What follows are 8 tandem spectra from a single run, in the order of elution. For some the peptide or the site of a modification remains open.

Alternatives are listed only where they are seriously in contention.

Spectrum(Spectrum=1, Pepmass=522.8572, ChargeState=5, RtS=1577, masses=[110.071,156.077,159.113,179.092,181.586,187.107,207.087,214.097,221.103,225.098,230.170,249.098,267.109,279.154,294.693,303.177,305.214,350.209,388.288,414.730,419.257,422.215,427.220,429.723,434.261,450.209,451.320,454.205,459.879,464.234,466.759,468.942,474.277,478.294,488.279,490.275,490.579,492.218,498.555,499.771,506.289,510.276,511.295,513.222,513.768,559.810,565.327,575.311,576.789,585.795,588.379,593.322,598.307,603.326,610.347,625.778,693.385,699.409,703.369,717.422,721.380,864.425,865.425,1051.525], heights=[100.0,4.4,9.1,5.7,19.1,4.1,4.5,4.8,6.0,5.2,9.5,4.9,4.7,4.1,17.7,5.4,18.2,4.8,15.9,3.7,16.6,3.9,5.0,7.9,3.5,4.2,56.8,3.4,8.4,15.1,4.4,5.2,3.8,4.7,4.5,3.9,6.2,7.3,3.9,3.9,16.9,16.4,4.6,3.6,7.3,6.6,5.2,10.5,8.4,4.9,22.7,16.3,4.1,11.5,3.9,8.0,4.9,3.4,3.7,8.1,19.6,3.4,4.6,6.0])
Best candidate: (+304.21)-NSSQHS(+79.97)VGSHSVSSQEHK(+304.21)
Probability correct: 99%
Precursor mass error: +0.6 ppm
Observed mass: 2609.250 Da
Order not shown by the fragments: V7-H10, S14-Q15
Ion assignments:
- 110.071: imm(H)
- 159.113: internal SV-CO
- 187.107: internal SV
- 207.087: internal SH-H2O
- 225.098: internal SH
- 249.098: internal EH-H2O
- 267.109: internal EH
- 294.693: y2^2
- 305.214: intact tag
- 350.209: y3-H2O^2
- 414.730: y4-NH3^2
- 419.257: b1
- 429.723: b5^2
- 451.320: y1
- 464.234: b6-H3PO4^2
- 466.759: y5^2
- 478.294: a2
- 488.279: b2-H2O
- 506.289: b2
- 510.276: y6^2
- 513.222: b6^2
- 513.768: b7-H3PO4^2
- 559.810: y7^2
- 565.327: a3
- 575.311: b3-H2O
- 585.795: b9-H3PO4^2
- 588.379: y2
- 593.322: b3
- 603.326: y8^2
- 625.778: b9-H2O^2
- 693.385: a4
- 699.409: y3-H2O
- 703.369: b4-H2O
- 717.422: y3
- 721.380: b4

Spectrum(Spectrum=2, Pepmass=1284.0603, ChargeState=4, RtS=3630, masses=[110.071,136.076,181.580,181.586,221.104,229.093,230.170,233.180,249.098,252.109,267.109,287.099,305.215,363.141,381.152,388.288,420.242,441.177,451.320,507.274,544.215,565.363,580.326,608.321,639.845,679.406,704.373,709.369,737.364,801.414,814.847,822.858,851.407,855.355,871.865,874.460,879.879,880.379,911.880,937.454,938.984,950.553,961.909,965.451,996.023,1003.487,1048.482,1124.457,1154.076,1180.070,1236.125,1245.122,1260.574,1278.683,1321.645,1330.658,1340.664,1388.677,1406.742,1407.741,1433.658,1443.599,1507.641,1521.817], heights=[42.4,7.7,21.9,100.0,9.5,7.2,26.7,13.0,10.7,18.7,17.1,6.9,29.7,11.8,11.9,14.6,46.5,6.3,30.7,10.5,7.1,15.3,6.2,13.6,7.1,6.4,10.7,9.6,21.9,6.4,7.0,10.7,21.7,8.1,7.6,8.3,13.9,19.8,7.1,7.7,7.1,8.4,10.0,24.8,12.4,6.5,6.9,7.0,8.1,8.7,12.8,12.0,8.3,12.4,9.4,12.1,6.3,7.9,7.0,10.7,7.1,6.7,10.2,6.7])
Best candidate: (+304.21)-DSTENNM(+15.99)NTDEHNYYNNGNIS(+79.97)SNDLENNIQTNNRNNNK(+304.21)
Probability correct: 40%
Alternatives: (+304.21)-DSTENNM(+15.99)NTDEHNYYNNGNISS(+79.97)NDLENNIQTNNRNNNK(+304.21) [35%]; (+304.21)-DSTENNM(+15.99)NTDEHNY(+79.97)YNNGNISSNDLENNIQTNNRNNNK(+304.21) [5%]; another sequence or form [20%]
Same sequence; the site is what is uncertain.
Observed mass: 5132.212 Da
Ion assignments (top candidate):
- 110.071: imm(H)
- 136.076: imm(Y)
- 305.215: intact tag
- 363.141: internal EHN-H2O
- 381.152: internal EHN
- 420.242: b1
- 441.177: internal NYY
- 451.320: y1
- 507.274: b2
- 544.215: internal EHNY
- 565.363: y2
- 580.326: a3
- 608.321: b3
- 639.845: y8^2
- 679.406: y3
- 709.369: a4
- 737.364: b4
- 851.407: b5
- 874.460: y12^2
- 911.880: b13^2
- 937.454: a6
- 938.984: y13^2
- 965.451: b6
- 1048.482: b7-CH4SO
- 1278.683: y8
- 1406.742: y9
- 1407.741: y9 iso1
- 1507.641: b11-CH4SO

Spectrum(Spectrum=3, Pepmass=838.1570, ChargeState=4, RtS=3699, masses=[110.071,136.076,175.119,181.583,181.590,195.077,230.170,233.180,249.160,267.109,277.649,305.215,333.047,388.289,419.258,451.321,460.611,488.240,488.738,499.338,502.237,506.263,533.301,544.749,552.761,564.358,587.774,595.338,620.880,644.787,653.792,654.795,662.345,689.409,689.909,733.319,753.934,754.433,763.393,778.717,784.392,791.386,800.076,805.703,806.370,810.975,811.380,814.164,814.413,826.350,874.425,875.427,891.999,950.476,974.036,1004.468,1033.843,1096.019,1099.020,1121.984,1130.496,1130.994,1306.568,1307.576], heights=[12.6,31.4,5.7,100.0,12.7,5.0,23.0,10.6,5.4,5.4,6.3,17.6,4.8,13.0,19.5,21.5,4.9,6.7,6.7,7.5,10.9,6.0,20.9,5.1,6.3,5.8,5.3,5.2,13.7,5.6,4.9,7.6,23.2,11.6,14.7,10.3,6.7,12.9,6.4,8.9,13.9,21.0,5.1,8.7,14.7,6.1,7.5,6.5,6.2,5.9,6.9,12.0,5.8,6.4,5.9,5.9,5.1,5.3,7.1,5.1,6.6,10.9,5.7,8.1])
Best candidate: (+304.21)-NNEET(+79.97)ETSDYYIEHNENK(+304.21)K(+304.21)
Probability correct: 80%
Alternatives: (+304.21)-NNEETET(+79.97)SDYYIEHNENK(+304.21)K(+304.21) [10%]; (+304.21)-NNEETETS(+79.97)DYYIEHNENK(+304.21)K(+304.21) [5%]
Same sequence; the site is what is uncertain.
Observed mass: 3348.599 Da
Ion assignments (top candidate):
- 110.071: imm(H)
- 136.076: imm(Y)
- 305.215: intact tag
- 419.258: b1
- 451.321: y1
- 499.338: y3^2
- 533.301: b2
- 620.880: y5^2
- 662.345: b3
- 689.409: y6^2
- 689.909: y6^2 iso1
- 753.934: y7^2
- 763.393: a4
- 791.386: b4
- 874.425: b5-H3PO4
- 891.999: y9^2
- 1306.568: b9-H3PO4
- 1307.576: b9-H3PO4 iso1

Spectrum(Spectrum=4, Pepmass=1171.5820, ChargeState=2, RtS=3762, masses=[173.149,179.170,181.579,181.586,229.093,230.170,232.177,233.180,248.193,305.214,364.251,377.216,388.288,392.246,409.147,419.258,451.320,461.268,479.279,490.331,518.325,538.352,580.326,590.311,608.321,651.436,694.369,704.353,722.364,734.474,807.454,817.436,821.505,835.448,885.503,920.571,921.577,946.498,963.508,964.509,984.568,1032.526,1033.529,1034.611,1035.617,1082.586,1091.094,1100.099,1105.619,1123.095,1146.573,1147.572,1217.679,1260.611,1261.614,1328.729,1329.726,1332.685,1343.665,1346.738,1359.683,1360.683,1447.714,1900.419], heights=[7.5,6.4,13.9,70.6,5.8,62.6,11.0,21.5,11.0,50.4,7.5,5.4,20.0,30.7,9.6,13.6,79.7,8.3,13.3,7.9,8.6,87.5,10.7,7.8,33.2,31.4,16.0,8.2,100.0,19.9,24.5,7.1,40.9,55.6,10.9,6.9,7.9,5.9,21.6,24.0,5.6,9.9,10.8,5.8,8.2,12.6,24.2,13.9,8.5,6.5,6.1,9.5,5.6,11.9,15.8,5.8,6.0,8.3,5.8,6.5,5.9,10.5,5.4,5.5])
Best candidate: (+304.21)-SSENIQS(+79.97)NNVSM(+15.99)ISK(+304.21)
Probability correct: 99%
Precursor mass error: +0.5 ppm
Observed mass: 2341.149 Da
Order not shown by the fragments: S7-N9, S11-M12
Ion assignments:
- 229.093: internal NN
- 305.214: intact tag
- 364.251: a1
- 392.246: b1
- 409.147: internal IQS(+79.97)
- 451.320: y1
- 461.268: b2-H2O
- 479.279: b2
- 538.352: y2
- 580.326: a3
- 590.311: b3-H2O
- 608.321: b3
- 651.436: y3
- 694.369: a4
- 704.353: b4-H2O
- 722.364: b4
- 734.474: y4-CH4SO
- 807.454: a5
- 817.436: b5-H2O
- 821.505: y5-CH4SO
- 835.448: b5
- 885.503: y5
- 920.571: y6-CH4SO
- 921.577: y6-CH4SO iso1
- 963.508: b6
- 964.509: b6 iso1
- 984.568: y6
- 1032.526: b7-H3PO4
- 1033.529: b7-H3PO4 iso1
- 1034.611: y7-CH4SO
- 1146.573: b8-H3PO4
- 1260.611: b9-H3PO4
- 1261.614: b9-H3PO4 iso1
- 1359.683: b10-H3PO4

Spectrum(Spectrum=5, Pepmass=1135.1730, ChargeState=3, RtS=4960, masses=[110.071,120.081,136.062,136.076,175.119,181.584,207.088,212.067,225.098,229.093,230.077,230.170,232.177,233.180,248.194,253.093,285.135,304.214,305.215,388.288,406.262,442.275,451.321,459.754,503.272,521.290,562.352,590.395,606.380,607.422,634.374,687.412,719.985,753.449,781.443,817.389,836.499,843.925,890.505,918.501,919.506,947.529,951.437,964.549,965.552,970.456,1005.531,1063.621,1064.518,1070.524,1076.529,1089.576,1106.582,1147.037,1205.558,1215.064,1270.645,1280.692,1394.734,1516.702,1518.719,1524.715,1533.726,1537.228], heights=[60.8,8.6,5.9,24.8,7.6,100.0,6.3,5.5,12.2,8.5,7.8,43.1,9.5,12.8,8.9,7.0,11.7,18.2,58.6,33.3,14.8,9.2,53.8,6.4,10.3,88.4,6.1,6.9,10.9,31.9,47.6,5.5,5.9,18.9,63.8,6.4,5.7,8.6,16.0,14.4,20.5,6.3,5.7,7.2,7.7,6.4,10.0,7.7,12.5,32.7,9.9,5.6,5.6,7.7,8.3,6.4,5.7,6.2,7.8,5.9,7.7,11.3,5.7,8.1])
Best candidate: (+304.21)-TDLFHSTYS(+79.97)S(+79.97)DEYNSEVQNDRK(+304.21)
Probability correct: 20%
Alternatives: (+304.21)-TDLFHSTYSS(+79.97)DEY(+79.97)NSEVQNDRK(+304.21) [15%]; (+304.21)-TDLFHSTYS(+79.97)SDEY(+79.97)NSEVQNDRK(+304.21) [15%]; (+304.21)-TDLFHSTYSS(+79.97)DEYNS(+79.97)EVQNDRK(+304.21) [10%]; another sequence or form [40%]
Same sequence; the site is what is uncertain.
Observed mass: 3402.497 Da
Ion assignments (top candidate):
- 110.071: imm(H)
- 120.081: imm(F)
- 136.076: imm(Y)
- 207.088: internal HS-H2O
- 225.098: internal HS
- 230.077: internal ND
- 285.135: internal FH
- 304.214: y2^2
- 305.215: intact tag
- 406.262: b1
- 451.321: y1
- 459.754: b5^2
- 503.272: b6^2
- 521.290: b2
- 590.395: y2-NH3
- 606.380: a3
- 607.422: y2
- 634.374: b3
- 753.449: a4
- 781.443: b4
- 836.499: y4
- 890.505: a5
- 918.501: b5
- 947.529: y5-NH3
- 964.549: y5
- 965.552: y5 iso1
- 1005.531: b6
- 1063.621: y6
- 1106.582: b7

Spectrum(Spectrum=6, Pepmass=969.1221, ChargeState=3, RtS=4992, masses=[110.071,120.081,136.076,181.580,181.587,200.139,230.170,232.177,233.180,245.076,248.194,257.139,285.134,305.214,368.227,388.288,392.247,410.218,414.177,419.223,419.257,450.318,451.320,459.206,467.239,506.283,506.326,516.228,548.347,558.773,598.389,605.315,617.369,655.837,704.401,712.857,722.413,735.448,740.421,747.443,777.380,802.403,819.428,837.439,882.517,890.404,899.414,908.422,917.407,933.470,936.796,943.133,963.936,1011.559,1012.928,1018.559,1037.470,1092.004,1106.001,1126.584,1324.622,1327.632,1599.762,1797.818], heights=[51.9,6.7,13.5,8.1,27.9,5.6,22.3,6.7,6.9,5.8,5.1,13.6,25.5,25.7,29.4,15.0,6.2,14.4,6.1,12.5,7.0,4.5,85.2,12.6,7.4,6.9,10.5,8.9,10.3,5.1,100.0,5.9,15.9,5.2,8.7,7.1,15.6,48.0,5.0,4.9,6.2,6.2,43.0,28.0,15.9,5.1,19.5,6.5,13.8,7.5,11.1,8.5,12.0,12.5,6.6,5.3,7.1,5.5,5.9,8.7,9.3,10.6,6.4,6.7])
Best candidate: (+304.21)-SRSSNNIY(+79.97)TNEEDEFHFK(+304.21)
Probability correct: 90%
Alternatives: (+304.21)-SRSSNNIYT(+79.97)NEEDEFHFK(+304.21) [10%]
Same sequence; the site is what is uncertain.
Precursor mass error: -4.5 ppm
Observed mass: 2904.344 Da
Order not shown by the fragments: N5-Y8, T9-E12
Ion assignments (top candidate):
- 110.071: imm(H)
- 120.081: imm(F)
- 136.076: imm(Y)
- 245.076: internal ED
- 257.139: internal FH-CO
- 285.134: internal FH
- 305.214: intact tag
- 368.227: y3^2
- 392.247: b1
- 410.218: b5-NH3^2
- 414.177: internal EFH
- 451.320: y1
- 467.239: b6-NH3^2
- 506.283: y5^2
- 548.347: b2
- 598.389: y2
- 617.369: b3-H2O
- 704.401: b4-H2O
- 722.413: b4
- 735.448: y3
- 819.428: b5-NH3
- 882.517: y4
- 890.404: b12^2
- 933.470: b6-NH3
- 1011.559: y5
- 1126.584: y6
- 1599.762: y10

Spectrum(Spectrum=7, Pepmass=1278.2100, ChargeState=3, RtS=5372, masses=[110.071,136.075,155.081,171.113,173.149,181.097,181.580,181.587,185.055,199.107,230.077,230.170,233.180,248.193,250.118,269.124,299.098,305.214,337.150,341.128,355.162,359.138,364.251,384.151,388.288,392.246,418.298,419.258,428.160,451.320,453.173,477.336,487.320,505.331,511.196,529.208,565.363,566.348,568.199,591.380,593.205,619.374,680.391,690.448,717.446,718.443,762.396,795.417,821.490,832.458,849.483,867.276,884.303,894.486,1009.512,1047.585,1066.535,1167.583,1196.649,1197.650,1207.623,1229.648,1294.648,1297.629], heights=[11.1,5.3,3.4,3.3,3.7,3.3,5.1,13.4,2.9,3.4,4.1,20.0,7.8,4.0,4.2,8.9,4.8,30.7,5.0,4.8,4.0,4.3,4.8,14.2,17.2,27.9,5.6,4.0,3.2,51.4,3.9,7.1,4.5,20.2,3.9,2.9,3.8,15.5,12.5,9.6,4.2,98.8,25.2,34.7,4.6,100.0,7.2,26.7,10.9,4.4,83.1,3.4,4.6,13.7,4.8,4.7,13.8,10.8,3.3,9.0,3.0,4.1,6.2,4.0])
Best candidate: (+304.21)-SLNVMPTC(+57.02)SM(+15.99)PGNDS(+79.97)DSNDNETGDVDNDK(+304.21)
Probability correct: 50%
Alternatives: (+304.21)-SLNVMPTC(+57.02)SM(+15.99)PGNDSDS(+79.97)NDNETGDVDNDK(+304.21) [45%]
Same sequence; the site is what is uncertain.
Observed mass: 3831.608 Da
Ion assignments (top candidate):
- 155.081: internal PG
- 171.113: internal PT-CO
- 181.097: internal PT-H2O
- 199.107: internal PT
- 230.077: internal ND
- 269.124: internal PGN
- 305.214: intact tag
- 341.128: internal PTC(+57.02)-H2O
- 359.138: internal PTC(+57.02)
- 364.251: a1
- 384.151: internal PGND
- 392.246: b1
- 451.320: y1
- 477.336: a2
- 487.320: b2-H2O
- 505.331: b2
- 566.348: y2
- 591.380: a3
- 593.205: internal PTC(+57.02)SM(+15.99)
- 619.374: b3
- 680.391: y3
- 690.448: a4
- 718.443: b4
- 795.417: y4
- 821.490: a5
- 832.458: b5-NH3
- 849.483: b5
- 894.486: y5
- 1009.512: y6
- 1047.585: b7
- 1066.535: y7
- 1167.583: y8
- 1207.623: b8
- 1294.648: b9

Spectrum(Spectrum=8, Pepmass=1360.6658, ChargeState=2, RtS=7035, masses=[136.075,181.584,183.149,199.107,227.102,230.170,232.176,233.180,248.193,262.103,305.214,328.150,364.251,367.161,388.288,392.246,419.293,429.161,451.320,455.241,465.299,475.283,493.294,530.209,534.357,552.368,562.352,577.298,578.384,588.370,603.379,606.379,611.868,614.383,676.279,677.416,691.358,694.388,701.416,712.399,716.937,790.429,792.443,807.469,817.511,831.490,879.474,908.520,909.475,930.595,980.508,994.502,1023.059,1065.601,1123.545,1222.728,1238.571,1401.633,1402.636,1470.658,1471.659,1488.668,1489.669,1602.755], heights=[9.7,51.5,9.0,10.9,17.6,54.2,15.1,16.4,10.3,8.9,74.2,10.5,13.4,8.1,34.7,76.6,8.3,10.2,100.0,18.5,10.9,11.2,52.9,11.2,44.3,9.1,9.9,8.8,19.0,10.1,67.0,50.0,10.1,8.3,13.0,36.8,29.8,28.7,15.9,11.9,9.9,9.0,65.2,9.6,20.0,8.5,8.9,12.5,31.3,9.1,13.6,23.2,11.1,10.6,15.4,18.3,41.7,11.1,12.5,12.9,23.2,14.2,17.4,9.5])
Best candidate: (+304.21)-STLADSDEDYSIITLC(+57.02)T(+79.97)K(+304.21)
Probability correct: 80%
Alternatives: (+304.21)-STLADSDEDYSIIT(+79.97)LC(+57.02)TK(+304.21) [20%]
Same sequence; the site is what is uncertain.
Observed mass: 2719.317 Da
Ion assignments (top candidate):
- 136.075: imm(Y)
- 305.214: intact tag
- 364.251: a1
- 392.246: b1
- 451.320: y1
- 465.299: a2
- 475.283: b2-H2O
- 493.294: b2
- 534.357: y2-H3PO4
- 578.384: a3
- 588.370: b3-H2O
- 606.379: b3
- 677.416: b4
- 694.388: y3-H3PO4
- 792.443: b5
- 807.469: y4-H3PO4
- 879.474: b6
- 908.520: y5-H3PO4
- 994.502: b7
- 1123.545: b8
- 1238.571: b9
- 1401.633: b10
- 1402.636: b10 iso1
- 1470.658: b11-H2O
- 1488.668: b11
- 1489.669: b11 iso1

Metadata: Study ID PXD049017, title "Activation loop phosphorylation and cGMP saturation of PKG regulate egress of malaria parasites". Sample source (organism): Plasmodium falciparum 3D7. The sample: strain: 3D7; material: schizonts; treatment: compound 2 for 2 h then washout for 15 min; extract: phosphopeptides (SMOAC TiO2 and Fe-NTA), high pH reversed-phase fraction; tmt mix: PKG-GFP control, pkg T695A and pkg T695E lines (rapamycin treated), 3 biological x 2 technical replicates; fraction: 4. For digestion, trypsin was used. Fragmentation was carried out by HCD, with Orbitrap Eclipse as the instrument.